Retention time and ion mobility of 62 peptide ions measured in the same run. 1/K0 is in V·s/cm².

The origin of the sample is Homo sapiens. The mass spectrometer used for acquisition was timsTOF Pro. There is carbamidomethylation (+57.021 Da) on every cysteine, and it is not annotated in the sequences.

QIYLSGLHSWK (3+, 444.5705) RT 51.1 min; 1/K0 = 0.795
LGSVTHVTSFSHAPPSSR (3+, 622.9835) RT 33.3 min; 1/K0 = 0.887
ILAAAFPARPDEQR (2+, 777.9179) RT 44.7 min; 1/K0 = 1.086
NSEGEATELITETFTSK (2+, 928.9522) RT 71.7 min; 1/K0 = 1.126
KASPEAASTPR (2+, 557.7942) RT 2.4 min; 1/K0 = 0.880
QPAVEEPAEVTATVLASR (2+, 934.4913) RT 67.8 min; 1/K0 = 1.146
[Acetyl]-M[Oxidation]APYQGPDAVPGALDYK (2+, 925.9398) RT 47.3 min; 1/K0 = 1.117
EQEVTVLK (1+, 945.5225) RT 30.9 min; 1/K0 = 1.201
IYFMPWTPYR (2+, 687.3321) RT 82.6 min; 1/K0 = 0.960
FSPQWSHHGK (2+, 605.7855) RT 18.0 min; 1/K0 = 0.917
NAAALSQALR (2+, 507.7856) RT 35.7 min; 1/K0 = 0.817
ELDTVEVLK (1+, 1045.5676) RT 49.4 min; 1/K0 = 1.264
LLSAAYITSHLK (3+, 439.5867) RT 58.0 min; 1/K0 = 0.797
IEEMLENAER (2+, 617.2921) RT 39.2 min; 1/K0 = 0.911
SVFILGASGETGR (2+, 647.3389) RT 55.0 min; 1/K0 = 0.949
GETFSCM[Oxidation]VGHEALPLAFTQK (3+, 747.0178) RT 65.4 min; 1/K0 = 1.003
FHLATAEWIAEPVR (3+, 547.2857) RT 66.4 min; 1/K0 = 0.867
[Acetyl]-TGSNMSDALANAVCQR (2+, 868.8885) RT 66.8 min; 1/K0 = 1.185
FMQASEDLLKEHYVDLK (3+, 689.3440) RT 61.8 min; 1/K0 = 0.948
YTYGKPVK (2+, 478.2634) RT 15.9 min; 1/K0 = 0.822
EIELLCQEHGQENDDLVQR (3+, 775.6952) RT 53.7 min; 1/K0 = 0.922
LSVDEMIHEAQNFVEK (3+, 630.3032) RT 89.8 min; 1/K0 = 0.862
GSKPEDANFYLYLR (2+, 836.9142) RT 59.1 min; 1/K0 = 1.101
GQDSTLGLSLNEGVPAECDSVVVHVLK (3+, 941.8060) RT 79.6 min; 1/K0 = 1.041
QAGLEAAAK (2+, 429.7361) RT 16.9 min; 1/K0 = 0.806
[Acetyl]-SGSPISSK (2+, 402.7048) RT 16.7 min; 1/K0 = 0.776
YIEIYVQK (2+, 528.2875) RT 46.0 min; 1/K0 = 0.877
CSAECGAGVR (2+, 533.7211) RT 13.0 min; 1/K0 = 0.832
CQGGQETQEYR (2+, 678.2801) RT 15.4 min; 1/K0 = 0.926
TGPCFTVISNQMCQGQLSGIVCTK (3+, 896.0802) RT 77.5 min; 1/K0 = 1.002
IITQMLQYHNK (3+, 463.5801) RT 42.0 min; 1/K0 = 0.758
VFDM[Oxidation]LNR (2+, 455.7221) RT 33.2 min; 1/K0 = 0.800
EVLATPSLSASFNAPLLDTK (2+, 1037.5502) RT 86.3 min; 1/K0 = 1.204
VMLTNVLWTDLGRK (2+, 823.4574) RT 73.3 min; 1/K0 = 1.088
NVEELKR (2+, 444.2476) RT 9.8 min; 1/K0 = 0.797
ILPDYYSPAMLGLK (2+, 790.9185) RT 80.1 min; 1/K0 = 1.062
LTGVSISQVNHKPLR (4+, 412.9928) RT 35.6 min; 1/K0 = 0.761
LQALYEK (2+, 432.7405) RT 29.8 min; 1/K0 = 0.795
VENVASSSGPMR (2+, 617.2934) RT 26.6 min; 1/K0 = 0.905
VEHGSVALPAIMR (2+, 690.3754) RT 50.6 min; 1/K0 = 0.978
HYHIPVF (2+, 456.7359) RT 48.8 min; 1/K0 = 0.839
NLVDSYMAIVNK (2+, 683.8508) RT 73.9 min; 1/K0 = 0.973
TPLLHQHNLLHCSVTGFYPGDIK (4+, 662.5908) RT 58.0 min; 1/K0 = 0.910
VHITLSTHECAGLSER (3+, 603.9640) RT 37.8 min; 1/K0 = 0.851
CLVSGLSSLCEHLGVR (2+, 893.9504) RT 69.0 min; 1/K0 = 1.194
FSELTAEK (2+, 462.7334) RT 28.6 min; 1/K0 = 0.800
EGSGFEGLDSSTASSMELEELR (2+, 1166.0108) RT 75.0 min; 1/K0 = 1.235
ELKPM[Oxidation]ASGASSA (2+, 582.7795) RT 20.5 min; 1/K0 = 0.875
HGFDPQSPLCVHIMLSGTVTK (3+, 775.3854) RT 67.4 min; 1/K0 = 0.967
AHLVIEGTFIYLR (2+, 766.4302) RT 74.4 min; 1/K0 = 1.051
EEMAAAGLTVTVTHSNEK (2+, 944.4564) RT 44.4 min; 1/K0 = 1.251
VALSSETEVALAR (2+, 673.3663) RT 50.1 min; 1/K0 = 0.977
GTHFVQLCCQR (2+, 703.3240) RT 31.1 min; 1/K0 = 0.970
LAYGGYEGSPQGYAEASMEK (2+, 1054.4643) RT 53.5 min; 1/K0 = 1.192
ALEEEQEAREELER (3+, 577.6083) RT 39.3 min; 1/K0 = 0.868
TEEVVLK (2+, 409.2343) RT 26.7 min; 1/K0 = 0.816
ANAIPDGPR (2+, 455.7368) RT 25.6 min; 1/K0 = 0.770
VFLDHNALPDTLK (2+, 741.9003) RT 56.4 min; 1/K0 = 1.062
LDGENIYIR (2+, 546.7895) RT 44.5 min; 1/K0 = 0.886
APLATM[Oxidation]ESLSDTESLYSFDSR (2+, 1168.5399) RT 91.9 min; 1/K0 = 1.269
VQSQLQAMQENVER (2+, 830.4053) RT 43.3 min; 1/K0 = 1.058
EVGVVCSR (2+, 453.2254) RT 21.5 min; 1/K0 = 0.803